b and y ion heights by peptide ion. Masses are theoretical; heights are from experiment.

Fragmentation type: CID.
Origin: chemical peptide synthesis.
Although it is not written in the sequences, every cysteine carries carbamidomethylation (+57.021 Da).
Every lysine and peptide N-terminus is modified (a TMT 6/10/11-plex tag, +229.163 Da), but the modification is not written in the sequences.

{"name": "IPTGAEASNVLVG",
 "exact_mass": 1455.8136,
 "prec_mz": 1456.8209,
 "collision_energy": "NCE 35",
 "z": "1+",
 "mass": [541.355, 598.376, 669.413, 798.456, 869.493, 956.525, 1070.568, 1114.574, 1169.636, 1282.720, 1381.789],
 "intensity": [0.02, 0.02, 0.05, 0.18, 0.14, 0.11, 0.46, 0.17, 0.75, 0.90, 1.00],
 "annotation": ["b3+", "b4+", "b5+", "b6+", "b7+", "b8+", "b9+", "y12+", "b10+", "b11+", "b12+"]}

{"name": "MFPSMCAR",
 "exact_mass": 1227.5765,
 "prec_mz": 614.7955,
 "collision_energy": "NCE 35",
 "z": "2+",
 "mass": [175.119, 246.156, 361.211, 406.187, 508.279, 537.227, 605.332, 624.259, 692.364, 721.312, 823.404, 868.380, 983.435, 1054.472],
 "intensity": [0.02, 0.03, 0.54, 0.03, 0.63, 0.04, 0.14, 0.05, 0.23, 1.00, 0.29, 0.74, 0.20, 0.16],
 "annotation": ["y1+", "y2+", "b1+", "y3+", "b2+", "y4+", "b3+", "y5+", "b4+", "y6+", "b5+", "y7+", "b6+", "b7+"]}

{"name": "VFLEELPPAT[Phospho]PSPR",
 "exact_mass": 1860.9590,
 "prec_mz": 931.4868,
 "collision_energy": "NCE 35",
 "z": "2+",
 "mass": [272.172, 329.239, 359.204, 456.257, 476.307, 572.774, 589.391, 637.271, 693.837, 708.308, 718.434, 767.371, 805.360, 847.476, 902.413, 960.560, 1015.497, 1057.613, 1144.540, 1154.666, 1225.703, 1273.582, 1386.667, 1406.717, 1503.770, 1533.735, 1590.802, 1687.855],
 "intensity": [0.04, 0.09, 0.08, 0.62, 0.07, 0.20, 0.11, 0.03, 0.09, 0.05, 0.19, 0.05, 0.17, 0.44, 0.69, 1.00, 0.07, 0.06, 0.02, 0.02, 0.08, 0.03, 0.03, 0.02, 0.06, 0.05, 0.03, 0.05],
 "annotation": ["y2+", "b1+", "y3+", "y4+", "b2+", "y10++", "b3+", "y5+", "y12++", "y6+", "b4+", "y13++", "y7+", "b5+", "y8+", "b6+", "y9+", "b7+", "y10+", "b8+", "b9+", "y11+", "y12+", "b10+", "b11+", "y13+", "b12+", "b13+"]}

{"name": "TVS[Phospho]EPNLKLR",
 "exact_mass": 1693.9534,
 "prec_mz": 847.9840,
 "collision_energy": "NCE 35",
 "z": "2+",
 "mass": [288.203, 331.218, 430.286, 436.798, 485.324, 549.845, 633.344, 645.461, 704.386, 726.327, 758.545, 760.928, 823.380, 969.641, 1050.507, 1098.683, 1265.682, 1407.765, 1520.849],
 "intensity": [0.04, 0.12, 0.23, 0.02, 0.03, 0.01, 0.02, 0.11, 0.08, 0.19, 0.10, 0.12, 0.10, 1.00, 0.05, 0.52, 0.09, 0.05, 0.09],
 "annotation": ["y2+", "b1+", "b2+", "y5++", "y6++", "y7++", "y8++", "y3+", "b8++", "b4+", "y4+", "b9++", "b5+", "y6+", "b7+", "y7+", "y8+", "b8+", "b9+"]}

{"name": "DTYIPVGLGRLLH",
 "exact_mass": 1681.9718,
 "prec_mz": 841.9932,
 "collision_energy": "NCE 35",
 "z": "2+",
 "mass": [345.197, 446.245, 538.346, 595.367, 609.308, 651.374, 669.898, 707.916, 708.452, 722.392, 764.458, 765.473, 819.445, 864.541, 918.513, 961.594, 975.535, 1074.678, 1088.619, 1237.742, 1338.789, 1527.910],
 "intensity": [0.18, 0.09, 0.02, 0.04, 0.47, 0.16, 0.02, 0.11, 0.07, 0.67, 0.53, 0.16, 0.11, 0.02, 0.11, 1.00, 0.07, 0.16, 0.04, 0.09, 0.16, 0.13],
 "annotation": ["b1+", "b2+", "y4+", "y5+", "b3+", "b10++", "y12++", "b11++", "y6+", "b4+", "b12++", "y7+", "b5+", "y8+", "b6+", "y9+", "b7+", "y10+", "b8+", "y11+", "y12+", "b12+"]}

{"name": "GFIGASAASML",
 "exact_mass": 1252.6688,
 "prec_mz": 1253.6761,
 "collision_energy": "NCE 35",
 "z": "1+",
 "mass": [434.260, 547.344, 604.366, 675.403, 762.435, 820.423, 833.472, 904.509, 991.541, 1122.582],
 "intensity": [0.16, 0.29, 0.26, 0.37, 0.45, 0.02, 0.63, 1.00, 0.93, 0.61],
 "annotation": ["b2+", "b3+", "b4+", "b5+", "b6+", "y9+", "b7+", "b8+", "b9+", "b10+"]}

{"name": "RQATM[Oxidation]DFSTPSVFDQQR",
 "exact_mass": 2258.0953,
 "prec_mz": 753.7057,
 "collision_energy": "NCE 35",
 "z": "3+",
 "mass": [343.711, 386.271, 431.236, 474.742, 488.746, 539.270, 546.263, 548.276, 582.786, 585.367, 591.792, 642.316, 686.415, 690.843, 693.331, 713.833, 734.359, 783.893, 792.400, 833.450, 857.427, 879.432, 914.940, 948.477, 976.485, 978.970, 1042.999, 1077.532, 1095.545, 1164.564, 1182.578, 1283.625, 1311.633],
 "intensity": [0.03, 0.03, 0.45, 0.91, 0.30, 0.09, 0.15, 0.15, 0.09, 0.03, 0.27, 0.33, 0.03, 0.06, 0.36, 0.06, 0.24, 0.12, 0.15, 0.03, 0.06, 0.18, 0.70, 0.06, 1.00, 0.12, 0.09, 0.12, 0.03, 0.12, 0.03, 0.09, 0.33],
 "annotation": ["b4++", "b1+", "y3+", "b6++", "y8++", "y9++", "y4+", "b7++", "y10++", "b3+", "b8++", "b9++", "b4+", "b10++", "y5+", "y12++", "b11++", "b12++", "y6+", "b5+", "b13++", "y7+", "b14++", "b6+", "y8+", "b15++", "b16++", "y9+", "b7+", "y10+", "b8+", "b9+", "y11+"]}

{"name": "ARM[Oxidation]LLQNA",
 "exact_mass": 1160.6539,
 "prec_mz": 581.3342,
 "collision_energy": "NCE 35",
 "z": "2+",
 "mass": [204.098, 301.207, 332.156, 359.218, 415.760, 431.234, 445.241, 457.308, 479.789, 536.810, 604.344, 705.360, 717.428, 830.512, 861.461, 958.571],
 "intensity": [0.06, 0.06, 0.05, 0.02, 0.07, 0.03, 0.05, 0.08, 0.44, 1.00, 0.02, 0.01, 0.04, 0.19, 0.11, 0.14],
 "annotation": ["y2+", "b1+", "y3+", "b4++", "b5++", "y7++", "y4+", "b2+", "b6++", "b7++", "b3+", "y6+", "b4+", "b5+", "y7+", "b6+"]}

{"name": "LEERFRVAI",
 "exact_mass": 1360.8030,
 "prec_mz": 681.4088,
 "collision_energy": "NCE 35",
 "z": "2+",
 "mass": [229.658, 302.207, 343.254, 379.224, 381.243, 445.764, 452.758, 458.309, 472.297, 510.285, 530.809, 580.343, 601.339, 605.377, 615.861, 757.441, 761.478, 890.521, 904.509, 1019.563, 1060.610, 1159.678],
 "intensity": [0.02, 0.02, 0.30, 0.04, 0.07, 0.15, 0.03, 0.14, 1.00, 0.77, 0.94, 0.17, 0.98, 0.34, 0.86, 0.18, 0.62, 0.64, 0.09, 0.12, 0.01, 0.01],
 "annotation": ["y4++", "y3+", "b1+", "b4++", "y6++", "y7++", "b5++", "y4+", "b2+", "y8++", "b6++", "b7++", "b3+", "y5+", "b8++", "b4+", "y6+", "y7+", "b5+", "y8+", "b6+", "b7+"]}

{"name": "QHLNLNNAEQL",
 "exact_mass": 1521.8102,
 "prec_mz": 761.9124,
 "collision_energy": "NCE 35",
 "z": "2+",
 "mass": [260.160, 358.229, 389.203, 418.253, 460.240, 475.274, 495.288, 532.296, 567.815, 574.283, 608.372, 632.336, 688.326, 696.365, 722.415, 801.410, 835.499, 915.453, 949.542, 1028.537, 1063.585, 1134.622, 1165.596, 1263.664],
 "intensity": [0.04, 0.04, 0.02, 0.02, 0.01, 0.04, 0.08, 0.23, 0.41, 0.04, 0.17, 0.90, 0.23, 1.00, 0.14, 0.03, 0.19, 0.05, 0.16, 0.03, 0.12, 0.18, 0.03, 0.25],
 "annotation": ["y2+", "b1+", "y3+", "b5++", "y4+", "b6++", "b2+", "b7++", "b8++", "y5+", "b3+", "b9++", "y6+", "b10++", "b4+", "y7+", "b5+", "y8+", "b6+", "y9+", "b7+", "b8+", "y10+", "b9+"]}

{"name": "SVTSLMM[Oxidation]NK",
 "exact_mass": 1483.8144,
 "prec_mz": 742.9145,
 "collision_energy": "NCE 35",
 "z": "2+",
 "mass": [317.202, 376.276, 416.271, 484.759, 490.319, 517.318, 535.283, 584.817, 604.350, 637.354, 717.434, 768.395, 848.475, 881.479, 968.511, 995.510, 1069.558, 1109.553, 1168.627],
 "intensity": [0.52, 0.40, 0.68, 0.02, 0.48, 0.63, 0.02, 0.01, 0.47, 0.41, 1.00, 0.61, 0.77, 0.25, 0.50, 0.25, 0.68, 0.23, 0.28],
 "annotation": ["b1+", "y1+", "b2+", "y6++", "y2+", "b3+", "y7++", "y8++", "b4+", "y3+", "b5+", "y4+", "b6+", "y5+", "y6+", "b7+", "y7+", "b8+", "y8+"]}

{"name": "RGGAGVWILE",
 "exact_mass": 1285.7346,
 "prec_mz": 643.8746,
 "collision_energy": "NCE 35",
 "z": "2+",
 "mass": [261.145, 364.224, 386.271, 443.293, 457.264, 500.314, 513.806, 560.308, 570.348, 628.373, 727.441, 913.521, 1026.605, 1139.689],
 "intensity": [0.06, 0.03, 0.01, 0.08, 0.50, 0.17, 1.00, 0.01, 0.78, 0.02, 0.10, 0.18, 0.16, 0.01],
 "annotation": ["y2+", "b6++", "b1+", "b2+", "b7++", "b3+", "b8++", "y4+", "b9++", "b5+", "b6+", "b7+", "b8+", "b9+"]}